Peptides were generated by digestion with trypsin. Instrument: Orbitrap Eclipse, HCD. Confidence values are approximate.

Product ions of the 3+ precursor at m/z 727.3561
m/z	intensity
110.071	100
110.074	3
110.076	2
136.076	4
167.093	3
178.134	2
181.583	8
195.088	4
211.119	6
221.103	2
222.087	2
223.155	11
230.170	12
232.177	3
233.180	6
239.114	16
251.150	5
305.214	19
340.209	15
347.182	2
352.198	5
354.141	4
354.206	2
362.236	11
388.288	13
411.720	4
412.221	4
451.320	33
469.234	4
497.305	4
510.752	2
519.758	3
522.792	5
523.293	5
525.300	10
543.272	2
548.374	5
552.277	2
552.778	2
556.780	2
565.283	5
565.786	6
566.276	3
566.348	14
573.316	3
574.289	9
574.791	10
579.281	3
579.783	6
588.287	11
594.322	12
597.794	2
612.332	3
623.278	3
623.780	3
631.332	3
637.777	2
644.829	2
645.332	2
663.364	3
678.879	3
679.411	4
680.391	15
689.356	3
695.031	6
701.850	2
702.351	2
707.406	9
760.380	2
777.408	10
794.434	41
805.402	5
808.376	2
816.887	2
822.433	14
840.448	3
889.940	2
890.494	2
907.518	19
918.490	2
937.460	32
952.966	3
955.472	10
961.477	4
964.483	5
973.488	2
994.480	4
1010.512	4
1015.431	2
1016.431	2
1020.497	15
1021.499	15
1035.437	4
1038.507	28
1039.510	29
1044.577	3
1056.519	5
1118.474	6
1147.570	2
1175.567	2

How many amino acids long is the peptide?
Residue count: 13.

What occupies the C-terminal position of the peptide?
K, that is, lysine.

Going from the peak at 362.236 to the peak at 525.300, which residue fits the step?
The gap comes to 163.064. The residue that fits is tyrosine (Y), residue mass 163.063.

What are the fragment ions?
451.320 [y1 +K[TMTpro]], 566.348 [y2 +D], 680.391 [y3 +N], 794.434 [y4 +N], 907.518 [y5 +I], 1044.577 [y6 +H], 522.792 [y6^2+], 573.316 [y7^2+ +T], 362.236 [b1 +[TMTpro]-G], 525.300 [b2 +Y], 1035.437 [b6], 663.364 [y3-NH3], 777.408 [y4-NH3], 890.494 [y5-NH3], 594.322 [b3-H3PO4], 707.406 [b4-H3PO4], 822.433 [b5-H3PO4], 937.460 [b6-H3PO4], 1038.507 [b7-H3PO4], 1118.474 [b7-H2O], 1175.567 [b8-H3PO4], 588.287 [b8-H3PO4^2+], 644.829 [b9-H3PO4^2+], 701.850 [b10-H3PO4^2+], 497.305 [a2], 211.119 [int. TH-CO], 221.103 [int. TH-H2O], 223.155 [int. HI-CO], 239.114 [int. TH], 251.150 [int. HI], 352.198 [int. THI], 354.141 [int. DTH], 110.071 [Imm-H], 136.076 [Imm-Y], 305.214 [cleaved tag], 523.293 [y6^2+ isotope], 645.332 [b9-H3PO4^2+ isotope], 702.351 [b10-H3PO4^2+ isotope], 1039.510 [b7-H3PO4 isotope]

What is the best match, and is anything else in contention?
* [TMTpro]-GYS[Phospho]LDDTHINNDK[TMTpro] - 99%

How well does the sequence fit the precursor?
Calc. m/z 727.3554, error +1.0 ppm.

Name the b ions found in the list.
b1, b2 and b6.

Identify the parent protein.
Chorein N-terminal domain-containing protein (PF3D7_0522400, C0H4F8), residues 4501 to 4513.